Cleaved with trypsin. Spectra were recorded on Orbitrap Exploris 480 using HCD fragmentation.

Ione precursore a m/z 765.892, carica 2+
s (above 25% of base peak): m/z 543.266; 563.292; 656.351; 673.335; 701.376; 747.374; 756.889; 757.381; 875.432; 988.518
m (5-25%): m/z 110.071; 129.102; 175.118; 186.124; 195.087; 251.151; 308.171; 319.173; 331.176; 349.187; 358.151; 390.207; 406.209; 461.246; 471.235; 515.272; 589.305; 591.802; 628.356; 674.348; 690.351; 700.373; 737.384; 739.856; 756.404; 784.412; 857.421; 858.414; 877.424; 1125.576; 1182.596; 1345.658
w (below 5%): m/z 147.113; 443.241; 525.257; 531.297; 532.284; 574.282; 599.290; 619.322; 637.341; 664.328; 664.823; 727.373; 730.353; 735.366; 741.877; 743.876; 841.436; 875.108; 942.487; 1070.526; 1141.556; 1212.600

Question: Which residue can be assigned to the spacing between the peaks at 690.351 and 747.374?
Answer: Observed difference: 57.023. Matching residue: glycine (G). Residue mass: 57.021.

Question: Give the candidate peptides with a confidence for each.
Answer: GKYGHIQGTGAAAGSR
Probability correct: 0.99

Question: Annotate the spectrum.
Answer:
875.432 y10
988.518 y11
747.374 y9
673.335 y14++
656.351 b6
757.381 parent-NH3++
543.266 b5
563.292 y12++
756.889 parent-H2O++
1182.596 y13
591.802 y13++
784.412 b7
515.272 a5
628.356 a6
358.151 internal-YGH
1125.576 y12
589.305 y7
690.351 y8
858.414 y10-NH3
737.384 y15++
857.421 y10-H2O
175.118 y1
406.209 b4
186.124 b2
390.207 y4
331.176 b3-H2O
471.235 internal-YGHI
1345.658 y14
251.151 internal-HI
349.187 b3
110.071 immonium H
461.246 y5
319.173 y3
195.087 internal-GH
308.171 internal-GHI
1070.526 b11
841.436 b8
1212.600 b13
942.487 b9
532.284 y6
443.241 y5-H2O
664.823 y14-NH3++
525.257 b5-H2O
664.328 y14-H2O++
730.353 y9-NH3